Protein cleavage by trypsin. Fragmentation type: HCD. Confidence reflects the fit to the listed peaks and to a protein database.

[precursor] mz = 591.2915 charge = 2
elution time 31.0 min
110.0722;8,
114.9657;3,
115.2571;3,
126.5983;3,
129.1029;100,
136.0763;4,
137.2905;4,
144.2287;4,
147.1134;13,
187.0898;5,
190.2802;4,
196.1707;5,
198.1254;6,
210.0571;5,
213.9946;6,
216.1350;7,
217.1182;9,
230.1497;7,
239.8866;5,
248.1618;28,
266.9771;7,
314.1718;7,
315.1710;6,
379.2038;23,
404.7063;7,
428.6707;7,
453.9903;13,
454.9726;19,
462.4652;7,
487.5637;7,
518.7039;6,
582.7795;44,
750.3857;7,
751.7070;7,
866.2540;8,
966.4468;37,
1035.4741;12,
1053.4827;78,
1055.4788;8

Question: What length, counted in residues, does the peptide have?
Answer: The peptide is 10 residues long.

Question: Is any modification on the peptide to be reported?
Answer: Nope.

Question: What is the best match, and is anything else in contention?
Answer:
- KSSELEEMTK, almost certain

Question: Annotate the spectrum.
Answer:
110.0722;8 none,
114.9657;3 none,
115.2571;3 none,
126.5983;3 none,
129.1029;100 y1-H2O,
136.0763;4 none,
137.2905;4 none,
144.2287;4 none,
147.1134;13 y1,
187.0898;5 none,
190.2802;4 none,
196.1707;5 none,
198.1254;6 b2-H2O,
210.0571;5 none,
213.9946;6 none,
216.1350;7 b2,
217.1182;9 none,
230.1497;7 y2-H2O,
239.8866;5 none,
248.1618;28 y2,
266.9771;7 none,
314.1718;7 none,
315.1710;6 none,
379.2038;23 y3,
404.7063;7 none,
428.6707;7 none,
453.9903;13 none,
454.9726;19 none,
462.4652;7 none,
487.5637;7 none,
518.7039;6 none,
582.7795;44 p-NH3^2,
750.3857;7 none,
751.7070;7 none,
866.2540;8 none,
966.4468;37 y8,
1035.4741;12 b9,
1053.4827;78 y9,
1055.4788;8 none

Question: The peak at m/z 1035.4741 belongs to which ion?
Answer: m/z 1035.4741 is b9: the first 9 residues (KSSELEEMT), charge 1+.

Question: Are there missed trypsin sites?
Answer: 1 left uncut: after K1.